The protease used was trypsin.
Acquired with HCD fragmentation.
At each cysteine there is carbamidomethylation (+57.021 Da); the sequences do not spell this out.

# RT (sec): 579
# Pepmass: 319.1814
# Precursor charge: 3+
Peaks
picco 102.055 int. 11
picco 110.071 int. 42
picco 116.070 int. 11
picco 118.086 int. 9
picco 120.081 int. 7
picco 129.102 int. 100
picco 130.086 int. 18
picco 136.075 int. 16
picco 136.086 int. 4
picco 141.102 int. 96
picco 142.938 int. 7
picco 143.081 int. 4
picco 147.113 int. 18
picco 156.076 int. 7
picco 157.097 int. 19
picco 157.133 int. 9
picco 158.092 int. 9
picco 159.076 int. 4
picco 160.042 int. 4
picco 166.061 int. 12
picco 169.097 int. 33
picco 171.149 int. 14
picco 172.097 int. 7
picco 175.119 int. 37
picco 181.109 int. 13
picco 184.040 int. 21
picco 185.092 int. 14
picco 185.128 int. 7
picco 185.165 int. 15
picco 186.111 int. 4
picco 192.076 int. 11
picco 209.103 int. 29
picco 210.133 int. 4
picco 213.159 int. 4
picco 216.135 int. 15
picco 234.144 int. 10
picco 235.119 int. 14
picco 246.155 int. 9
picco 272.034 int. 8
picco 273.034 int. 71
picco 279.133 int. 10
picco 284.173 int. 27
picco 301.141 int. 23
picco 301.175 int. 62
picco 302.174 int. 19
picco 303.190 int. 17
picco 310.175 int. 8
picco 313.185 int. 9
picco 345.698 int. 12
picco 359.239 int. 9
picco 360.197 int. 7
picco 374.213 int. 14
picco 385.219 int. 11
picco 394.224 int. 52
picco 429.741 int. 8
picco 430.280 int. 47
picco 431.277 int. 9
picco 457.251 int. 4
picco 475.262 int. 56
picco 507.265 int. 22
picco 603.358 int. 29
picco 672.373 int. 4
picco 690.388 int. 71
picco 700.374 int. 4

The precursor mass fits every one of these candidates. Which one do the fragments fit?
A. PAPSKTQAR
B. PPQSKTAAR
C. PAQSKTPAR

PAPSKTQAR, listed as A. Count of matched b and y ions: 10 for A, 3 for B and 5 for C.

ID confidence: confident, 99%
Matched peaks:
* 141.10 = a(2)
* 158.09 = y(1)-NH3
* 169.10 = b(2)
* 175.12 = y(1)
* 246.16 = y(2)
* 313.19 = int(PSK)
* 345.70 = y(6)++
* 374.21 = y(3)
* 385.22 = y(7)-H2O++
* 394.22 = y(7)++
* 429.74 = y(8)++
* 457.25 = y(4)-H2O
* 475.26 = y(4)
* 603.36 = y(5)
* 672.37 = y(6)-H2O
* 690.39 = y(6)